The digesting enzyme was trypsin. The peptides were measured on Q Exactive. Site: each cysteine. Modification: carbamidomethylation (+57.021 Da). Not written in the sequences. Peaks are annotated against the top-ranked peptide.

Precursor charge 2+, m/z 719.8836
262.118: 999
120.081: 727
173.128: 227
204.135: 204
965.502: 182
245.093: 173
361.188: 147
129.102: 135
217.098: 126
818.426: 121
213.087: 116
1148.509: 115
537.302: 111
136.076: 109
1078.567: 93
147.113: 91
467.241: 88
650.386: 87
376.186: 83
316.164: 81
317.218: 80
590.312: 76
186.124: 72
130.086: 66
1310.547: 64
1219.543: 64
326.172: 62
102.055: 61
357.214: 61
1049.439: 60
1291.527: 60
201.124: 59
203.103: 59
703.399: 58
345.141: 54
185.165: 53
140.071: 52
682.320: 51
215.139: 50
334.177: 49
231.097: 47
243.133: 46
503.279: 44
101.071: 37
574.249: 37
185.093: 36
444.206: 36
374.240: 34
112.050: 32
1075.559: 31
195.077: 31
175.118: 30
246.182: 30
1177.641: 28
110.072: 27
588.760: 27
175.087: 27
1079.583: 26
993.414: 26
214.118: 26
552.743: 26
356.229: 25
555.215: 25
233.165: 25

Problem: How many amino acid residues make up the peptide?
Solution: 12 amino acid residues.

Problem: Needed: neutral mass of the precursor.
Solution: The m/z less the proton mass (1.00728), all multiplied by 2, is 1437.753 Da.

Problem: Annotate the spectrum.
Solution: 147.113: y1 +K, 246.182: y2 +V, 374.240: y3 +Q, 503.279: y4 +E, 590.312: y5 +S, 703.399: y6 +L, 818.426: y7 +D, 965.502: y8 +F, 1078.567: y9 +I, 1177.641: y10 +V, 262.118: b2 +FN, 361.188: b3 +V, 129.102: y1-H2O, 130.086: y1-NH3, 356.229: y3-H2O, 357.214: y3-NH3, 245.093: b2-NH3, 173.128: int LS-CO, 186.124: int NV-CO, 201.124: int LS, 214.118: int NV, 345.141: int SEQ, 376.186: int IFD, 444.206: int SEQV, 101.071: imm(Q), 102.055: imm(E), 120.081: imm(F)

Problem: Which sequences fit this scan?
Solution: FNVIFDLSEQVK - 99%

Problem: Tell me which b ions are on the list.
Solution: b2 and b3.

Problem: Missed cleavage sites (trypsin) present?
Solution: None were missed.